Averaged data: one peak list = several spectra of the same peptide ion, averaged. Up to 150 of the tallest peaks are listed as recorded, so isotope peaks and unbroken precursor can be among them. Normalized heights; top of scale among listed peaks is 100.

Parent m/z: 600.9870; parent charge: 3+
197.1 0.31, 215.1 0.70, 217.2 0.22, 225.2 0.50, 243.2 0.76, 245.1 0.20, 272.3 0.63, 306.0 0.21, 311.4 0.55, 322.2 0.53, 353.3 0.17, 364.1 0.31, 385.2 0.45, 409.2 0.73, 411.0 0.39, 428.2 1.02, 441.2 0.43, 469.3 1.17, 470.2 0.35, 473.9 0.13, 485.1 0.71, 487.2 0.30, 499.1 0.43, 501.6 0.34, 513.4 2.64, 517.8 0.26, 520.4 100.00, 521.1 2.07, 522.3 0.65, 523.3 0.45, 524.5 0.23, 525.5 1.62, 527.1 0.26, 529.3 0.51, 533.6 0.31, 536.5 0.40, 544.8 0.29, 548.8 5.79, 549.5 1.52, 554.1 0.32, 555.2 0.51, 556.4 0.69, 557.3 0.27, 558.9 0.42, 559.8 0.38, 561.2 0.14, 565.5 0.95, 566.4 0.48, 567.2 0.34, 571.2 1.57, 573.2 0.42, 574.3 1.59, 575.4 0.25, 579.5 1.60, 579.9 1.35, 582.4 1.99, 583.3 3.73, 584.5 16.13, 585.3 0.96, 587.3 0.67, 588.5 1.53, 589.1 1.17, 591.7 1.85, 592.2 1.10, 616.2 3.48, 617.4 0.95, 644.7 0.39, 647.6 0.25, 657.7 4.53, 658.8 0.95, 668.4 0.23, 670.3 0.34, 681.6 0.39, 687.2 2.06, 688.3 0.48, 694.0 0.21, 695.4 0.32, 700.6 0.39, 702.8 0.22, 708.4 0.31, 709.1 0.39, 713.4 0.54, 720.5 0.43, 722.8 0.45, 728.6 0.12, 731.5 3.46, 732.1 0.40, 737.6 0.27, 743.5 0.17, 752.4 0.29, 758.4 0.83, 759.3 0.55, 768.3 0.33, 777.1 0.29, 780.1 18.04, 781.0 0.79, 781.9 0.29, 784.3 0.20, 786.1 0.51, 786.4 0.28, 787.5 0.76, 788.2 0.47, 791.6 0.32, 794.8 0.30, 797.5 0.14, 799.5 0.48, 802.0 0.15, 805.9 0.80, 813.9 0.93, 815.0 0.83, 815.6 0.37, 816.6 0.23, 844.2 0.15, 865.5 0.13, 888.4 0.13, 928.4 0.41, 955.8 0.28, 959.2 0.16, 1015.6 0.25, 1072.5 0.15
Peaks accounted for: 520.4 y14^3+, 780.1 y14^2+, 584.5 y11^2+, 548.8 y10^2+, 657.7 y12^2+, 616.2 b5-H2O, 731.5 y13^2+, 513.4 y9^2+, 687.2 b6-H2O, 688.3 b6-H2O isotope
Proposed peptides: {"ELPFFAAGISM(ox)VIHPR": 0.90}
Formula: C84H129N21O21S
Intensity explained: 71%
Backbone bonds with an ion: 6 of 15
From protein: Probable oxygen-dependent coproporphyrinogen-III oxidase (hem13, Q9UTE2)
Order not shown by the fragments: E1-L2, G8-R16

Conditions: Sample: Schizosaccharomyces pombe. Acquired with CID fragmentation. MS2 resolution: low (0.5 m/z tolerance).